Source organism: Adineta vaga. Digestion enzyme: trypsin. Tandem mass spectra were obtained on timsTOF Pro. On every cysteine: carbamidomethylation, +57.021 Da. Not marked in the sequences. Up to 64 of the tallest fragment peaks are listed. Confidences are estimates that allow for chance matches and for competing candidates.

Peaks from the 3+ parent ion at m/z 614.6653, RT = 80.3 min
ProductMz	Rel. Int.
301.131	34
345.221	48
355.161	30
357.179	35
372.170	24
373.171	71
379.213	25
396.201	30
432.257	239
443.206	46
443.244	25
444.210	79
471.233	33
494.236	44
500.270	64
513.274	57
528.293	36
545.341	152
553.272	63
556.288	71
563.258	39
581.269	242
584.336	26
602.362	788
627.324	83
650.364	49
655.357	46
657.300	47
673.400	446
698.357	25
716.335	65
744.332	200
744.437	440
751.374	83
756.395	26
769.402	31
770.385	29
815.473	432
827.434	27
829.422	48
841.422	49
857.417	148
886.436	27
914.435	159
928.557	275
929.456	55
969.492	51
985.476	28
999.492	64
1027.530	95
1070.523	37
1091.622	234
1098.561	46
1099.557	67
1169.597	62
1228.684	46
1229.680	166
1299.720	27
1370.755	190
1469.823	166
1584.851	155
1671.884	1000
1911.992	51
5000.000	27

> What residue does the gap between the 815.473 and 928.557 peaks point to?
They sit 113.084 apart, and that matches leucine or isoleucine (L/I) (residue mass 113.084).

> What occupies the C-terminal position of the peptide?
R, arginine.

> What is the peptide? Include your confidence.
* GISDVAAHYLAAAGISAVR, probability 99%

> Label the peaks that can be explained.
345.221 -> y3; 432.257 -> y4; 545.341 -> y5; 602.362 -> y6; 673.400 -> y7; 744.437 -> y8; 815.473 -> y9; 928.557 -> y10; 1091.622 -> y11; 1228.684 -> y12; 1299.720 -> y13; 650.364 -> y13(2+); 1370.755 -> y14; 1469.823 -> y15; 1584.851 -> y16; 1671.884 -> y17; 373.171 -> b4; 751.374 -> b8; 914.435 -> b9; 1027.530 -> b10; 1098.561 -> b11; 1169.597 -> b12; 827.434 -> y17-H2O(2+); 355.161 -> b4-H2O; 886.436 -> a9; 301.131 -> int(HY); 357.179 -> int(DVAA); 372.170 -> int(AHY); 443.206 -> int(AAHY)

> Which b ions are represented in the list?
b4, b8, b9, b10, b11 and b12.

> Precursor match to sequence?
The expected m/z is 614.6671, making the error -3.0 ppm.

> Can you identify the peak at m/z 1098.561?
The ion observed at m/z 1098.561 is b11. It represents the first 11 residues (GISDVAAHYLA), charge 1+.